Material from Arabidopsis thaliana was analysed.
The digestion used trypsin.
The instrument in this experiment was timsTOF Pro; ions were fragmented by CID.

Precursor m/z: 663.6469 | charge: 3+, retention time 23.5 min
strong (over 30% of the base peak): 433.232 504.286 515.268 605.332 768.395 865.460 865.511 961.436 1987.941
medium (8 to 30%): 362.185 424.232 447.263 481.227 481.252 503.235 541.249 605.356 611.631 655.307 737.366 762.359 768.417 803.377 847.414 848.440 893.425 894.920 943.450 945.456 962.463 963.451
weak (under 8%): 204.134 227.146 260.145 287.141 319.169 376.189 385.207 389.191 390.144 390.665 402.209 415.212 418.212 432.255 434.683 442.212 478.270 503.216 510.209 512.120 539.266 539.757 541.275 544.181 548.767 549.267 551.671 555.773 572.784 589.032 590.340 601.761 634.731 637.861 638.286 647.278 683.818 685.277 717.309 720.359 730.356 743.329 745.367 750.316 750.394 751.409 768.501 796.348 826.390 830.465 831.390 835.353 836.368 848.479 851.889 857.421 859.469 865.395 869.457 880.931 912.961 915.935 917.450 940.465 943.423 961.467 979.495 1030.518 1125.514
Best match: TGGLMKEEDYPYTGKDGK
P(correct): 0.90
Alternatives: none in contention
Molecular formula: C86H133N21O31S; Theoretical neutral mass: 1987.9197 Da; Precursor mass error: -0.4 ppm; Share of listed intensity explained: 37%; Bonds covered: 9 of 17; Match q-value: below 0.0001; Order taken from the database: T1-G2, G3-D9, G17-K18
Peak identities:
- 204.134: y2
- 319.169: y3
- 447.263: y4
- 504.286: y5
- 605.332: y6
- 768.395: y7
- 865.460: y8
- 433.232: y8 2+
- 915.935: y16 2+
- 961.436: b9
- 481.227: b9 2+
- 743.329: b13 2+
- 893.425: b16 2+
- 750.394: y7-H2O
- 376.189: y7-NH3 2+
- 847.414: y8-H2O
- 1125.514: y10-H2O
- 442.212: b5-H2O
- 943.423: b9-H2O
- 683.818: b12-H2O 2+
- 389.191: internal-MKE